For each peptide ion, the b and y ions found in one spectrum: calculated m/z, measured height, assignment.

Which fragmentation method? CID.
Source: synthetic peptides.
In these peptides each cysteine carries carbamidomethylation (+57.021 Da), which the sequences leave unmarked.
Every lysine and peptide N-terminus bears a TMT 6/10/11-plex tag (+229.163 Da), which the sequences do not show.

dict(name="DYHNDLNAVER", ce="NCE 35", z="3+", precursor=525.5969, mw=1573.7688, masses=np.array([175.119, 304.162, 323.163, 345.197, 380.185, 403.230, 437.698, 465.736, 474.267, 494.240, 508.260, 534.265, 551.262, 586.780, 588.310, 615.797, 636.315, 645.319, 701.394, 816.421, 930.464]), heights=np.array([10.0, 4.0, 22.0, 35.0, 31.0, 10.0, 100.0, 3.0, 20.0, 36.0, 19.0, 4.0, 24.0, 12.0, 48.0, 26.0, 5.0, 16.0, 40.0, 17.0, 12.0]), label=["y1", "y2", "b3^2+", "b1", "b4^2+", "y3", "b5^2+", "y8^2+", "y4", "b6^2+", "b2", "y9^2+", "b7^2+", "b8^2+", "y5", "y10^2+", "b9^2+", "b3", "y6", "y7", "y8"])

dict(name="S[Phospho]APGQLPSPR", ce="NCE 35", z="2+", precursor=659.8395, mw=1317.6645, masses=np.array([272.172, 359.204, 397.169, 426.240, 456.257, 468.206, 565.258, 569.341, 622.280, 697.399, 750.339, 754.421, 851.473, 863.423, 922.510, 960.475, 1047.507, 1144.560]), heights=np.array([16.0, 5.0, 43.0, 7.0, 56.0, 10.0, 4.0, 23.0, 17.0, 4.0, 19.0, 5.0, 100.0, 51.0, 77.0, 2.0, 19.0, 3.0]), label=["y2", "y3", "b1", "y8^2+", "y4", "b2", "b3", "y5", "b4", "y6", "b5", "y7", "y8", "b6", "y9", "b7", "b8", "b9"])

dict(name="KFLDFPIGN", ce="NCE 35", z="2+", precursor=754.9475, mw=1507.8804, masses=np.array([400.219, 481.807, 547.287, 555.342, 587.428, 603.868, 660.410, 688.921, 734.497, 847.581, 922.467, 962.608, 1109.676]), heights=np.array([13.0, 100.0, 22.0, 42.0, 5.0, 32.0, 46.0, 33.0, 3.0, 5.0, 3.0, 53.0, 28.0]), label=["y4", "b4^2+", "y5", "b5^2+", "b1", "b6^2+", "b7^2+", "b8^2+", "b2", "b3", "y8", "b4", "b5"])

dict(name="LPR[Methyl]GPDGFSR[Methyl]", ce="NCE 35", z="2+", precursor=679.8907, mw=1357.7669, masses=np.array([343.254, 440.307, 480.257, 508.767, 542.311, 585.827, 595.283, 610.424, 667.445, 749.358, 764.498, 879.525, 1016.527, 1170.647]), heights=np.array([16.0, 20.0, 93.0, 7.0, 2.0, 5.0, 20.0, 6.0, 1.0, 8.0, 1.0, 100.0, 2.0, 4.0]), label=["b1", "b2", "y4", "y9^2+", "b8^2+", "b9^2+", "y5", "b3", "b4", "y7", "b5", "b6", "y9", "b9"])

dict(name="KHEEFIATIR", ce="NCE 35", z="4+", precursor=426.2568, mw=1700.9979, masses=np.array([175.119, 230.648, 285.181, 287.190, 288.203, 328.196, 360.724, 362.747, 377.218, 389.251, 414.913, 438.592, 460.288, 472.275, 491.790, 565.324, 573.372, 621.866, 657.385, 720.440]), heights=np.array([1.0, 3.0, 2.0, 5.0, 4.0, 25.0, 6.0, 9.0, 57.0, 19.0, 23.0, 4.0, 56.0, 2.0, 21.0, 100.0, 10.0, 22.0, 4.0, 4.0]), label=["y1", "y4^2+", "b3^3+", "y5^2+", "y2", "b4^3+", "y6^2+", "b2^2+", "b5^3+", "y3", "b6^3+", "b7^3+", "y4", "b8^3+", "b4^2+", "b5^2+", "y5", "b6^2+", "b7^2+", "y6"])

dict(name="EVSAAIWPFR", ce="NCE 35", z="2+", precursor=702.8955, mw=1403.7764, masses=np.array([359.213, 419.240, 430.742, 458.281, 545.313, 605.319, 616.350, 687.387, 718.404, 789.441, 800.472, 860.478, 947.510, 986.551, 1046.578, 1083.604, 1230.672]), heights=np.array([53.0, 26.0, 12.0, 32.0, 18.0, 29.0, 20.0, 53.0, 10.0, 15.0, 100.0, 16.0, 47.0, 53.0, 48.0, 2.0, 12.0]), label=["b1", "y3", "y7^2+", "b2", "b3", "y4", "b4", "b5", "y5", "y6", "b6", "y7", "y8", "b7", "y9", "b8", "b9"])

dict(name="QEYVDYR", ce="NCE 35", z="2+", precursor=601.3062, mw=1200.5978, masses=np.array([175.119, 338.182, 358.229, 487.271, 650.335, 715.341, 749.403, 864.430, 1027.493]), heights=np.array([1.0, 82.0, 1.0, 4.0, 2.0, 2.0, 3.0, 100.0, 1.0]), label=["y1", "y2", "b1", "b2", "b3", "y5", "b4", "b5", "b6"])

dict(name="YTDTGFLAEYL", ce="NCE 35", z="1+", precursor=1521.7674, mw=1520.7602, masses=np.array([494.281, 608.329, 609.308, 710.356, 767.377, 913.467, 914.446, 1027.530, 1028.494, 1098.567, 1227.609, 1390.673]), heights=np.array([3.0, 1.0, 30.0, 9.0, 14.0, 2.0, 43.0, 52.0, 2.0, 55.0, 100.0, 66.0]), label=["b2", "y5", "b3", "b4", "b5", "y8", "b6", "b7", "y9", "b8", "b9", "b10"])

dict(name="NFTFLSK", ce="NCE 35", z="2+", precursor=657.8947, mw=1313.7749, masses=np.array([344.213, 376.276, 463.308, 491.282, 576.392, 592.329, 723.460, 739.398, 824.508, 852.482, 939.514, 971.576]), heights=np.array([48.0, 30.0, 100.0, 50.0, 54.0, 48.0, 72.0, 50.0, 95.0, 52.0, 26.0, 59.0]), label=["b1", "y1", "y2", "b2", "y3", "b3", "y4", "b4", "y5", "b5", "b6", "y6"])

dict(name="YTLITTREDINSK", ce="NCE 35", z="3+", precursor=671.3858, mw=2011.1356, masses=np.array([345.721, 376.276, 393.234, 403.234, 463.308, 467.756, 494.281, 539.827, 545.806, 577.351, 596.330, 604.348, 607.365, 646.854, 661.861, 690.435, 703.396, 718.403, 720.449, 759.938, 775.425, 805.462, 810.462, 818.941, 821.497, 922.545, 934.504, 1322.715, 1435.799]), heights=np.array([0.8, 18.2, 10.3, 0.8, 18.2, 2.4, 10.3, 15.1, 1.6, 32.5, 6.3, 15.1, 18.2, 16.7, 100.0, 67.5, 13.5, 6.3, 24.6, 15.1, 7.1, 13.5, 46.8, 11.9, 11.1, 3.2, 10.3, 2.4, 0.8]), label=["y4^2+", "y1", "b1", "y5^2+", "y2", "y6^2+", "b2", "b7^2+", "y7^2+", "y3", "y8^2+", "b8^2+", "b3", "y9^2+", "b9^2+", "y4", "y10^2+", "b10^2+", "b4", "y11^2+", "b11^2+", "y5", "y12^2+", "b12^2+", "b5", "b6", "y6", "b9", "b10"])